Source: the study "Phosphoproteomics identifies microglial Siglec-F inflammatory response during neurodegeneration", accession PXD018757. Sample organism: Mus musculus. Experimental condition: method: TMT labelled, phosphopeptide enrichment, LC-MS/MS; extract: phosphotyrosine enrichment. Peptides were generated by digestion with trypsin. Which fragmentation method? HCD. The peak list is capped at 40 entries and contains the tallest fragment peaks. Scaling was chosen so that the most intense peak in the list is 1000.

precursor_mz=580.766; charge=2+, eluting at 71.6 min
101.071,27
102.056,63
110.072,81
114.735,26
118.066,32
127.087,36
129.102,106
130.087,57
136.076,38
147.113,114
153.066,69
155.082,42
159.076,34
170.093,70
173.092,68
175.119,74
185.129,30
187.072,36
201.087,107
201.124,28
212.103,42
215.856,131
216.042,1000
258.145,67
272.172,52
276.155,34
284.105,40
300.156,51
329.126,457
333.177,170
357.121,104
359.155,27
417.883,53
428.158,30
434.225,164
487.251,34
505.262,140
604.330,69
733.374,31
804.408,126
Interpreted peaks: 147.113 -> y1 +K, 276.155 -> y2 +E, 333.177 -> y3 +G, 434.225 -> y4 +T, 505.262 -> y5 +A, 604.330 -> y6 +V, 733.374 -> y7 +E, 804.408 -> y8 +A, 357.121 -> b2 +Y[Phospho]L, 428.158 -> b3 +A, 129.102 -> y1-H2O, 130.087 -> y1-NH3, 258.145 -> y2-H2O, 487.251 -> y5-H2O, 216.042 -> a1, 329.126 -> a2, 155.082 -> internal AT-H2O, 159.076 -> internal TG, 173.092 -> internal AT, 185.129 -> internal LA, 187.072 -> internal GE, 201.087 -> internal AE, 300.156 -> internal AEV, 359.155 -> internal ATGE, 102.056 -> imm(E), 136.076 -> imm(Y)
Top candidate: Y[Phospho]LAEVATGEK - very high
Modifications: phosphorylation on Y1
Chemical formula: C48H78N11O20P
Theoretical neutral mass: 1159.5162 Da
Matched intensity: 81%
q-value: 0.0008
From protein: 14-3-3 protein gamma (Ywhag, P61982)
Protein positions: 133-142
Neutral mass: 1159.517 Da
Stretches of unproven order: Y1-L2